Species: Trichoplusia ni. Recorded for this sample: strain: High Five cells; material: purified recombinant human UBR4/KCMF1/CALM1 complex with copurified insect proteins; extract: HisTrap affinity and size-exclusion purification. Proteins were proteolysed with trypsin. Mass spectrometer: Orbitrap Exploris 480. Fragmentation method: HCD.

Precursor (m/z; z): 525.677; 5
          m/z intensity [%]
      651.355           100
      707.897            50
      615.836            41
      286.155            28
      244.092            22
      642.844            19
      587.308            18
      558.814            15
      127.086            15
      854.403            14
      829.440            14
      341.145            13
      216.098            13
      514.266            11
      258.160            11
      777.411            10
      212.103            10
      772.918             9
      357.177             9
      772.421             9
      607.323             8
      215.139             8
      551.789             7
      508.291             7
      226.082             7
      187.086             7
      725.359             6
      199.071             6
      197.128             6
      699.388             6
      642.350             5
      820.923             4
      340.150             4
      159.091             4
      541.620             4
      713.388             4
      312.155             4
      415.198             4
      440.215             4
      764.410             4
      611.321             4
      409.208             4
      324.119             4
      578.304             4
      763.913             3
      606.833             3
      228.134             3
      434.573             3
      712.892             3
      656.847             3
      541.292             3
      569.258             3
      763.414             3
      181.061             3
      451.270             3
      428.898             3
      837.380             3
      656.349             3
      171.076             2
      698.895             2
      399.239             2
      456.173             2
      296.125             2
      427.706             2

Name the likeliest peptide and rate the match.
VWLDPNEINEIANTNSRQNIRK
Reliability: 99%

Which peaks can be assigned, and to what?
  159.091 imm(W)
  212.103 PN internal
  216.098 NT internal
  226.082 NE-H2O internal
  228.134 IN internal
  244.092 NE internal
  258.160 a2
  286.155 b2
  341.145 PNE internal
  357.177 NEI internal
  399.239 b3
  415.198 WLD internal
  434.573 y11+++
  440.215 LDPN internal
  451.270 y7++
  456.173 DPNE internal
  508.291 y8++
  514.266 b4
  558.814 y9++
  606.833 y10-H2O++
  607.323 y10-NH3++
  611.321 b5
  615.836 y10++
  642.350 y11-H2O++
  642.844 y11-NH3++
  651.355 y11++
  656.847 precursor++++
  698.895 y12-H2O++
  699.388 y12-NH3++
  707.897 y12++
  725.359 b6
  763.414 y13-H2O++
  763.913 y13-H2O++ M+1
  764.410 y13-H2O++ M+2
  772.421 y13++
  772.918 y13++ M+1
  820.923 y14-NH3++
  829.440 y14++
  837.380 b7-NH3
  854.403 b7